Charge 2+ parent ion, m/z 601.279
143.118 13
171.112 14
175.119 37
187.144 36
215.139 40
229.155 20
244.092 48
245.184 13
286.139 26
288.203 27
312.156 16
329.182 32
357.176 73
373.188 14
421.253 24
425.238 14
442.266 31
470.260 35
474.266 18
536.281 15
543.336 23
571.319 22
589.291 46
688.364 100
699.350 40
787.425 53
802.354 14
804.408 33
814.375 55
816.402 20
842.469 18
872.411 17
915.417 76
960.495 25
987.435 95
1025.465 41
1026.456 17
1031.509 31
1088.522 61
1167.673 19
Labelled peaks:
* 175.119 = y1 +R
* 421.253 = y3 +FV
* 536.281 = y4 +D
* 699.350 = y5 +Y
* 814.375 = y6 +D
* 915.417 = y7 +T
* 1025.465 = y8-H2O
* 1026.456 = y8-NH3
Call: ASQTDYDFVR, 99%
Calculated mass: 1200.5411 Da; Share of listed intensity explained: 23%; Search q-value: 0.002; Precursor neutral mass: 1200.543 Da

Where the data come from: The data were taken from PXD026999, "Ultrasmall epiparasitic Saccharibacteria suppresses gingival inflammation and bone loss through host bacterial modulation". Taxonomy: Schaalia odontolytica. The sample: material: cell wall; medium: brain heart infusion (BHI) broth; time: 24 h growth; extract: mutanolysin-released cell wall proteins. The protease used was trypsin. Spectra were acquired on Orbitrap Fusion.